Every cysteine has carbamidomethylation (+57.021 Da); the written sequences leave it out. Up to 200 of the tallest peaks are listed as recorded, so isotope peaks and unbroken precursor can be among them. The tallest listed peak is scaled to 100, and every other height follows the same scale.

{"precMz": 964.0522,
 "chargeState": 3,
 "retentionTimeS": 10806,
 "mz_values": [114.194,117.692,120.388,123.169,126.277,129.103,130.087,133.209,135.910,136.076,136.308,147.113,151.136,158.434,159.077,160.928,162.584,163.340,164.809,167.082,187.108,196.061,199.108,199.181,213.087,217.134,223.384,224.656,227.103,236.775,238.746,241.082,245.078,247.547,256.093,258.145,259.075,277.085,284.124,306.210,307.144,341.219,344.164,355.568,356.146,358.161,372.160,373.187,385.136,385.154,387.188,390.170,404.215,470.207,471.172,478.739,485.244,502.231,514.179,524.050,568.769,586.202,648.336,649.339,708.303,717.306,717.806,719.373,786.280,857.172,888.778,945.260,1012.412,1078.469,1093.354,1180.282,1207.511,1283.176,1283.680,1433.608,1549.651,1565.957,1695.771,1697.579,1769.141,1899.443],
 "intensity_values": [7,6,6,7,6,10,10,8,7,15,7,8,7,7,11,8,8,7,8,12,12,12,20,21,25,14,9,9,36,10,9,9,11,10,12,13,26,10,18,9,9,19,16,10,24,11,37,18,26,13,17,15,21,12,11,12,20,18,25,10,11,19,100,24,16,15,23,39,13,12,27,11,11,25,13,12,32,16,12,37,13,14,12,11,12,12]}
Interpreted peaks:
- 147.113: y1
- 404.215: y3
- 648.336: y5
- 719.373: y6
- 1078.469: y9
- 1207.511: y10
- 1433.608: y12
- 717.306: y12^2
- 277.085: b2
- 390.170: b3
- 129.103: y1-H2O
- 130.087: y1-NH3
- 258.145: y2-H2O
- 387.188: y3-NH3
- 708.303: y12-H2O^2
- 213.087: b2-CH4SO
- 259.075: b2-H2O
- 372.160: b3-H2O
- 485.244: b4-H2O
- 356.146: internal-EEP
- 358.161: internal-LED
- 373.187: internal-PFQ
- 471.172: internal-PEED
- 502.231: internal-PFQE
- 586.202: internal-PEEDD
- 649.339: y5 iso1
- 717.806: y12^2 iso1
ID: EM[+15.9949]LLEDVGS[+79.9663]EEEPEEDDEAPFQEK
Match probability: 0.90
Other possibilities: none
Elemental formula: C117H177N26O55PS | Precursor mass error: +1.3 ppm | Explained intensity: 47% | Bonds covered: 9 of 23 | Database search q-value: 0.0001 | Species: Mus musculus | Measured neutral mass: 2889.135 Da

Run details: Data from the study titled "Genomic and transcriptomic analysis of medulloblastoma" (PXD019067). Derived from Mus musculus. Sample conditions: material: cerebellar neural progenitor cells (primary culture); extract: phosphopeptides. Digestion of the proteins employed trypsin. Acquisition instrument: LTQ Orbitrap Elite.